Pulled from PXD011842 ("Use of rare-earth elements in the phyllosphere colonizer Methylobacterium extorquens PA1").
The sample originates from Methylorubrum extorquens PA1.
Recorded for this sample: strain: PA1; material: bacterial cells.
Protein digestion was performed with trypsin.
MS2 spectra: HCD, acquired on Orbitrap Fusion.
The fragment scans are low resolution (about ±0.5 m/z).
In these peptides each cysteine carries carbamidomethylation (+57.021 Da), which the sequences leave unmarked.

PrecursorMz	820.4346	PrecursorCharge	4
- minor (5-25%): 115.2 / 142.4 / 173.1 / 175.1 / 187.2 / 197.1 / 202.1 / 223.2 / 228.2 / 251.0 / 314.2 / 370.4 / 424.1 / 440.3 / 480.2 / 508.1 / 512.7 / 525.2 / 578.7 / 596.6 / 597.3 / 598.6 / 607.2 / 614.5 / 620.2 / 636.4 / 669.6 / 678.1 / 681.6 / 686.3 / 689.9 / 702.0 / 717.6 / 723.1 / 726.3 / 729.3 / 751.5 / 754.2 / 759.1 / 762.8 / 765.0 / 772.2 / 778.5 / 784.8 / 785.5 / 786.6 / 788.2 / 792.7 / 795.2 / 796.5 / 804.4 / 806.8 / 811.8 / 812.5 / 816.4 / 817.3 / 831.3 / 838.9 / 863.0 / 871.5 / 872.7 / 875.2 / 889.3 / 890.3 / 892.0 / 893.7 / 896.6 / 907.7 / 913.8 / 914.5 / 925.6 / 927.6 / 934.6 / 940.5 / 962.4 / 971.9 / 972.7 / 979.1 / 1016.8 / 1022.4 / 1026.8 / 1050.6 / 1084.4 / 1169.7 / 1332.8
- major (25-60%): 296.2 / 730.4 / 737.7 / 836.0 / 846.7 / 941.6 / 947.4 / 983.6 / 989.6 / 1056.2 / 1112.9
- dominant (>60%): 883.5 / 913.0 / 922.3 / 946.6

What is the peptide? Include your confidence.
LTVQTAQGQKGPQVTAVNSVDTSTAEAAPPRR (99%)

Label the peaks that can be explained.
175.1 [y1+], 187.2 [a2+], 197.1 [b2-H2O+], 296.2 [b3-H2O+], 314.2 [b3+], 578.7 [y11++], 597.3 [b6-NH3+], 614.5 [b6+], 636.4 [y12++], 669.6 [b13++], 729.3 [y14++], 778.5 [y7-H2O+], 786.6 [y15++], 796.5 [y7+], 836.0 [y16++], 846.7 [y25+++], 871.5 [y17++], 889.3 [y26+++], 913.0 [y27+++], 922.3 [y18++], 927.6 [b9+], 971.9 [y19++], 989.6 [y29+++], 1022.4 [y30+++], 1056.2 [y31+++], 1112.9 [y22++ or b22++]

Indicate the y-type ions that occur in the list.
y1, y7, y11, y12, y14, y15, y16, y17, y18, y19, y25, y26, y27, y29, y30 and y31.

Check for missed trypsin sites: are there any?
The count is 2, after K10 and R31.

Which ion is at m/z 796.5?
m/z 796.5 is labelled y7+, which refers to the last 7 residues (EAAPPRR), charge 1+.